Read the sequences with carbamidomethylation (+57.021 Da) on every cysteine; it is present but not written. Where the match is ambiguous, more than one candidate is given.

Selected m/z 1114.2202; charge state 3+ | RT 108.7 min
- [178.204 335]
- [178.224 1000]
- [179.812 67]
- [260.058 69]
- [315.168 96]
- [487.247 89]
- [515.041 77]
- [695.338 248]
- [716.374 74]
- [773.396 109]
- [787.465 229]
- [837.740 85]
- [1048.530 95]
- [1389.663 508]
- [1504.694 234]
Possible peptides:
1) SNIVDMLYLK(gg)DLAFVDPEDCTPLSTITR - toss-up, 60%
2) another sequence or form - toss-up, 40%
Labelled peaks: {"1389.663": "y12", "695.338": "y12++", "1504.694": "y13", "787.465": "y7", "773.396": "b7", "315.168": "b3", "1048.530": "y9"}

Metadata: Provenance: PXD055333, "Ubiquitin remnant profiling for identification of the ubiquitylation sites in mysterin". Derived from Homo sapiens. Sample details: strain: HEK293T; material: cells; genotype: mysterin RING finger and RZ finger mutant (H4014N/H4509A) overexpression; extract: K-ε-GG ubiquitin remnant peptide enrichment. The sample was digested using trypsin. Which instrument and fragmentation? Orbitrap Fusion Lumos and HCD.